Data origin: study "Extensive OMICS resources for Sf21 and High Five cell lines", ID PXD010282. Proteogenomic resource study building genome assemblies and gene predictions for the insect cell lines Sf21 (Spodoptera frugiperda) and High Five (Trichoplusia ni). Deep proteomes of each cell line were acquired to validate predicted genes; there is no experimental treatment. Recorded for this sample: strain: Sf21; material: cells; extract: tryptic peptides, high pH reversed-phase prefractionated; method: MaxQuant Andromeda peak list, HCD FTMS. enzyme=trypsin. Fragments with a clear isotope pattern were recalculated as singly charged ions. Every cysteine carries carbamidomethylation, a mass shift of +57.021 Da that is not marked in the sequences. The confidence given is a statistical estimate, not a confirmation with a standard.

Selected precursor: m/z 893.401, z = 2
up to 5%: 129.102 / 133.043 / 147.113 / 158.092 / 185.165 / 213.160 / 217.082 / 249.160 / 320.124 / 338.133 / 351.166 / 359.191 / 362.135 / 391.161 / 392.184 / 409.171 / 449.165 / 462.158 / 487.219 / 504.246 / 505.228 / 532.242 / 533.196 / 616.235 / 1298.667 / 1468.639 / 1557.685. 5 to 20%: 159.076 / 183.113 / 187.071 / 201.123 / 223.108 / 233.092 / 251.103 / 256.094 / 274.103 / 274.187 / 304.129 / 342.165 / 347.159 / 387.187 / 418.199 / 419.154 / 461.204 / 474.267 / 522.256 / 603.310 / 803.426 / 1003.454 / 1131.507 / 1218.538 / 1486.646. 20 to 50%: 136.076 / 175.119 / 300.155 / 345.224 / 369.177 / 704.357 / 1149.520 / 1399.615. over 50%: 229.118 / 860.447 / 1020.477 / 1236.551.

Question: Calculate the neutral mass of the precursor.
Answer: Subtract 1.00728 from the m/z and multiply the result by 2: 1784.787 Da.

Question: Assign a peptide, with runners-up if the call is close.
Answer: LDASYSECGVTEEAVR (prob. 99%)

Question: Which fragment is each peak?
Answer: 1236.551 y11 | 229.118 b2 | 1020.477 y9 | 860.447 y8 | 704.357 y6 | 1149.520 y10 | 136.076 Y immonium | 175.119 y1 | 1399.615 y12 | 369.177 b4-H2O | 300.155 b3 | 345.224 y3 | 474.267 y4 | 1486.646 y13 | 256.094 internal DAS-H2O | 251.103 internal SY | 223.108 internal SY-CO | 201.123 a2 | 603.310 y5 | 274.103 internal DAS | 387.187 b4 | 803.426 y7 | 159.076 internal AS | 1218.538 y11-H2O | 1131.507 y10-H2O | 274.187 y2 | 187.071 internal DA | 1003.454 y9-NH3 | 233.092 internal SY-H2O | 320.124 internal SYS-H2O | 1557.685 y14 | 217.082 internal SE | 338.133 internal SYS | 359.191 a4 | 409.171 internal ASYS | 1468.639 y13-H2O | 133.043 C(cam) immonium | 158.092 y1-NH3 | 532.242 b5-H2O

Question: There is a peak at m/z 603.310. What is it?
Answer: m/z 603.310 = y5; the last 5 residues (EEAVR), charge 1+.

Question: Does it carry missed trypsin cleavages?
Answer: None.

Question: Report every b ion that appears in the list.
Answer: b2, b3 and b4.

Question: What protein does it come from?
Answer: Transcription initiation factor IIF subunit alpha (LOC118262625, A0A9R0EXZ0, Spodoptera frugiperda), residues 481 to 496 (shared; other genes: 1).